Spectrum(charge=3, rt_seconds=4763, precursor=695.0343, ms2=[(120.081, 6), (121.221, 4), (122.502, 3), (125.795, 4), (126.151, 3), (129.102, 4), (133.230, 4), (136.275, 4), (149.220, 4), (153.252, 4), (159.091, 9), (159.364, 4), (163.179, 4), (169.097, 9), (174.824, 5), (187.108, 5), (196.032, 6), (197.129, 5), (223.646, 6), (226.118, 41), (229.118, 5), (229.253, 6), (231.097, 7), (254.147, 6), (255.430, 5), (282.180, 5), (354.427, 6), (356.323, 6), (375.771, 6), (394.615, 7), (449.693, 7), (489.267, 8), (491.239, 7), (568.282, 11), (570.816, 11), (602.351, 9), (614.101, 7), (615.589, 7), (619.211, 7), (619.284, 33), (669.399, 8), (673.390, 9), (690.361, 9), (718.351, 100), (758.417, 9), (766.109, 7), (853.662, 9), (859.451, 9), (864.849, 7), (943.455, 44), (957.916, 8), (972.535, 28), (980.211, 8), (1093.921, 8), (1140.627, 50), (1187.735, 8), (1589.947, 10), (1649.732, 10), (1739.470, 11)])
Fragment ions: 489.267 y4, 602.351 y5 +L, 673.390 y6 +A, 859.451 y8 +DA, 972.535 y9 +L, 1140.627 y11 +PA, 570.816 y11 2+, 619.284 b5, 718.351 b6 +V, 943.455 b8 +PQ, 129.102 y1-H2O, 690.361 a6, 169.097 int(PA), 197.129 int(VP), 226.118 int(PQ), 229.118 int(EV), 282.180 int(PAL), 120.081 immonium F
Likeliest peptide: ERGFEVPQPALDAALDNLK
Conf.: strong, 90%
Other possibilities: none
Precursor mass error: +3.1 ppm; Matched intensity: 59%; From protein: Alpha-2-macroglobulin (THSYN_11970, A0A2K8U7S7); Species: Candidatus Thiodictyon; Residues the ladder does not order: E1-E5, P7-Q8, P9-A10, D12-A13, D16-K19

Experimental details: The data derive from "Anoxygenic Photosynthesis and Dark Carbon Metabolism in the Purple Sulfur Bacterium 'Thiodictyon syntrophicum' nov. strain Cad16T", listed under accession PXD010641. Sample from Candidatus Thiodictyon syntrophicum str. Cad16. Protease for the digest: trypsin. Spectra were recorded on Q Exactive using HCD fragmentation.